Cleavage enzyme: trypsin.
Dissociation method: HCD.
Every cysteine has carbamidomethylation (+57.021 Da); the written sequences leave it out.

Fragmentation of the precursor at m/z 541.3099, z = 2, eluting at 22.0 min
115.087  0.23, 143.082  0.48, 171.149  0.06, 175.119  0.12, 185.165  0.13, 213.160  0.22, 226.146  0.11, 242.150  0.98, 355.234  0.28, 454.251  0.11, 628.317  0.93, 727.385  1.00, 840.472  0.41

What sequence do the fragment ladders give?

The uncharged mass of the precursor at m/z 541.3099 (2+) is 1080.605 Da.

y ions, from the C-terminus, starting at water plus a proton (19.018):
y1 175.119: +156.101 = R
y? 454.251: +279.132 = unidentified residues
y? 628.317: +174.066 = perhaps S + S
y? 727.385: +99.068 = V
y? 840.472: +113.087 = L/I
What is left from the last y ion to MH+: 241.14 = possibly L/I + Q (order not shown)

b series, read from the N-terminus, beginning at a proton (1.007):
b? 143.082: +142.075 = perhaps A + A
b? 242.150: +99.068 = V
b? 355.234: +113.084 = L/I

These singly charged ions give only part of the sequence: [142.075]VLV[174.066][279.132]R. L stands for leucine or isoleucine, which have the same mass.

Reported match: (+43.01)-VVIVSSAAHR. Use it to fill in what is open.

(+43.01)-V weighs 142.074, for the gap of 142.075.
SS weighs 174.064, for the gap of 174.066.
AAH weighs 279.133, for the gap of 279.132.
Peptide mass: 1080.604 Da (calculated).

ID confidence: 90%
Peak identities:
* 115.087 = a1
* 143.082 = b1
* 175.119 = y1
* 185.165 = int(VI-CO)
* 213.160 = int(VI)
* 242.150 = b2
* 355.234 = b3
* 454.251 = y4
* 628.317 = y6
* 727.385 = y7
* 840.472 = y8